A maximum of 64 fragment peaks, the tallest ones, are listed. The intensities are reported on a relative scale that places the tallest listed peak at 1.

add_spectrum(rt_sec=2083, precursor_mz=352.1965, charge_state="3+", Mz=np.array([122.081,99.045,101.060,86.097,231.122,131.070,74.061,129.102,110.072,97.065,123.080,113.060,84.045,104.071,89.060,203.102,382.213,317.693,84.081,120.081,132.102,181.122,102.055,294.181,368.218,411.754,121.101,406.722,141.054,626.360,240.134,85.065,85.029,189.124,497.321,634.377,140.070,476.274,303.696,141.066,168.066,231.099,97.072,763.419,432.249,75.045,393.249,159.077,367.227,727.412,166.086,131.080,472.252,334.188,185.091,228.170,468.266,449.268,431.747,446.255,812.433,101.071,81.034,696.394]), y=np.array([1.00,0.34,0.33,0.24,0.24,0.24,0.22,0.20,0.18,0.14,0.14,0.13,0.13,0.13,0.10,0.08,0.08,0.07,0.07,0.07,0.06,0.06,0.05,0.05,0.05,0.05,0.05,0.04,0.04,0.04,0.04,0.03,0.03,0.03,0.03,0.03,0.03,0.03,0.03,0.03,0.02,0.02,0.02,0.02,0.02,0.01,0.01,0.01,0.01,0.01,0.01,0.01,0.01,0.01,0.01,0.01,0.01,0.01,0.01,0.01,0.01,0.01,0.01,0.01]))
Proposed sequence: TEKTTTVKF, probability 0.90
Mods: none | Monoisotopic mass: 1053.5706 Da | Precursor error: -2.8 ppm | Matched intensity: 14% | Backbone bonds with an ion: 5 of 8 | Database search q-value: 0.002 | From protein: Programmed cell death protein 5 (PDCD5, O14737) | Residues: 103-111 | Species: Homo sapiens | Neutral mass: 1053.568 Da | Residues whose order the peaks leave open: T1-E2
Interpreted peaks:
y1: 166.086
y2: 294.181
y3: 393.249
y6: 696.394
b2: 231.099
y8-H2O++: 468.266
a1: 74.061
a2: 203.102
imm. E-H2O: 84.045
imm. K-NH3: 84.081
imm. E: 102.055
imm. F: 120.081

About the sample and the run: The sample analysed here came from Homo sapiens. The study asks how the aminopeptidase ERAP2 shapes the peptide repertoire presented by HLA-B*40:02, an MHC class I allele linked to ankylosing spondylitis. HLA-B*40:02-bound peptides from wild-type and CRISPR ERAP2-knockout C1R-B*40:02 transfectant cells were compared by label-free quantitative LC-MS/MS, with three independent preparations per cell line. The sample: strain: HMy2.C1R transfected with HLA-B*40:02; material: B lymphoblastoid cells; extract: HLA class I-bound peptides (W6/32 immunoaffinity, acid elution). The peptides went into the measurement without being digested by a protease. Acquisition: HCD on Q Exactive.